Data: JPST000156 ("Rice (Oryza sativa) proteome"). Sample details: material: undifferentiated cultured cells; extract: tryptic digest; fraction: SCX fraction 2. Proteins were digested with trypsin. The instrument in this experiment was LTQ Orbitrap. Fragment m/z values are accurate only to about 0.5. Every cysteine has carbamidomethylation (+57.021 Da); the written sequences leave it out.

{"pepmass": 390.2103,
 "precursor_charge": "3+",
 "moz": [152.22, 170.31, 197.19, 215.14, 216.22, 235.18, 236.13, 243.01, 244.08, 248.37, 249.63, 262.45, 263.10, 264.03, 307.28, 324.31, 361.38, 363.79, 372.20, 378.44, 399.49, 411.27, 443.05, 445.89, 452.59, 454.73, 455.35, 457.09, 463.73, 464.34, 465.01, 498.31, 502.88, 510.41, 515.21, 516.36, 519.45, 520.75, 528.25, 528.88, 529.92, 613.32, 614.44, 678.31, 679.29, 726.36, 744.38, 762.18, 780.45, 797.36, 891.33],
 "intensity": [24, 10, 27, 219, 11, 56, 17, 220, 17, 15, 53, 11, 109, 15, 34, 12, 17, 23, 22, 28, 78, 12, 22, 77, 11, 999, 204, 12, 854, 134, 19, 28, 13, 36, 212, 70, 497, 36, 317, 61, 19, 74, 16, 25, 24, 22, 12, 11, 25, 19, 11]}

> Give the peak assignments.
y4 498.31, y4(2+) 249.63, y5 613.32, y5(2+) 307.28, y6 726.36, y6(2+) 363.79, y7(2+) 399.49, y8(2+) 463.73, y9(2+) 528.25, b3 372.20, b4 443.05, y8-H2O(2+) 454.73, y9-H2O(2+) 519.45, a2 215.14, b2 or y6(3+) 243.01, y5 M+1 614.44

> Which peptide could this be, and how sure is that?
LEEAIDHLTK - 0.99